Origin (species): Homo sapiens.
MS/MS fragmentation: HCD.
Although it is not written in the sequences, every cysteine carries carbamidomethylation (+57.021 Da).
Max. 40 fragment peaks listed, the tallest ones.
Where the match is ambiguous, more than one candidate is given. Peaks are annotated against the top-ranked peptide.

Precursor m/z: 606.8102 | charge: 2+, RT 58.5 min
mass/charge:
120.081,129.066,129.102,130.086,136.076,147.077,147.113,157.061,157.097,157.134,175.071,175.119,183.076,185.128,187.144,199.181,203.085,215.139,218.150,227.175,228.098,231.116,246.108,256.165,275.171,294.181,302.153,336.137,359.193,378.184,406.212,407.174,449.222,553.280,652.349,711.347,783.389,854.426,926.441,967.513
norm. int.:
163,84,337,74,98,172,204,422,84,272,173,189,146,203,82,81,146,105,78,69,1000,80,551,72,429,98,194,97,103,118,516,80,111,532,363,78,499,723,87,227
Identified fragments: 147.113 (y1), 218.150 (y2), 275.171 (y3), 406.212 (y4), 553.280 (y5), 652.349 (y6), 783.389 (y7), 854.426 (y8), 967.513 (y9), 175.071 (b2), 246.108 (b3), 359.193 (b4), 129.102 (y1-H2O), 130.086 (y1-NH3), 157.061 (b2-H2O), 228.098 (b3-H2O), 147.077 (a2), 129.066 (GA internal), 157.134 (AL-CO internal), 185.128 (AL internal), 203.085 (AM internal), 231.116 (MV internal), 256.165 (ALA internal), 302.153 (AMV internal), 336.137 (FMG internal), 378.184 (MVF internal), 407.174 (FMGA internal), 449.222 (AMVF internal), 120.081 (imm(F))
Peptide candidates: {"SSALAMVFMGAK": "very high, 99%"}
Mods: none
Molecular formula: C53H89N13O15S2
Calculated monoisotopic mass: 1211.6043 Da
Precursor error: +1.3 ppm
Intensity explained: 88%
Backbone bonds with an ion: 10 of 11
Measured neutral mass: 1211.606 Da
Order not shown by the fragments: none